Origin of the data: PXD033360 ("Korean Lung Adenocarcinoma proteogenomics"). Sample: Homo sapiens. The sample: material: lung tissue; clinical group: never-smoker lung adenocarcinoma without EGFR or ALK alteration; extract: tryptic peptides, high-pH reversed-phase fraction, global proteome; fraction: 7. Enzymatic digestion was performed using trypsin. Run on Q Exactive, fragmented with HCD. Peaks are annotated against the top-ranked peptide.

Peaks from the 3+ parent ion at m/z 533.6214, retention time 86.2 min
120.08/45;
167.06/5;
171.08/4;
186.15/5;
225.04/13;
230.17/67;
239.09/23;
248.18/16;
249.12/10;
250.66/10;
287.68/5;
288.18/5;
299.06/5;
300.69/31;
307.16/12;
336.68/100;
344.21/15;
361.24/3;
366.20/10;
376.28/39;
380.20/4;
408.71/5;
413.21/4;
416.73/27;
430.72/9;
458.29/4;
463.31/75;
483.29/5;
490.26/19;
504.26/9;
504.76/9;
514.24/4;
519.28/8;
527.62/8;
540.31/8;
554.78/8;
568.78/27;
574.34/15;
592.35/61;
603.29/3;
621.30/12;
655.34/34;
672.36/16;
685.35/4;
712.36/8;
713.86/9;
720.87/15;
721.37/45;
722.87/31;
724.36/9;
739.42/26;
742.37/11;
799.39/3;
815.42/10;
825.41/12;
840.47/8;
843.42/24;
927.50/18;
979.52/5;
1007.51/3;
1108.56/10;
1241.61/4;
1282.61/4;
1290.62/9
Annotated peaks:
376.28  y1 +K(+229.16)
463.31  y2 +S
592.35  y3 +E
739.42  y4 +F
840.47  y5 +T
927.50  y6 +S
344.21  b1 +(+229.16)-N
250.66  b2^2 +R
672.36  b4 +GD
336.68  b4^2
380.20  b5^2 +S
430.72  b6^2 +T
1007.51  b7 +F
504.26  b7^2
568.78  b8^2 +E
574.34  y3-H2O
483.29  b2-NH3
540.31  b3-NH3
655.34  b4-NH3
742.37  b5-NH3
843.42  b6-NH3
603.29  b9-H2O^2
979.52  a7
527.62  precursor-H2O^3
249.12  internal TF
120.08  imm. F
230.17  whole tag
504.76  b7^2+i
What it could be:
1) (+229.16)-NRGDSTFESK(+229.16), 99%
Mods: a TMT 6/10/11-plex tag on the N-terminus and a TMT 6/10/11-plex tag on K10; Elemental formula: C62[13C]8H113N17[15N]2O23; Monoisotopic mass: 1597.8466 Da; Cleavages seen: 8 of 9; Protein's organism: Homo sapiens; Precursor neutral mass: 1597.842 Da; Cleavage: one end was not made by the enzyme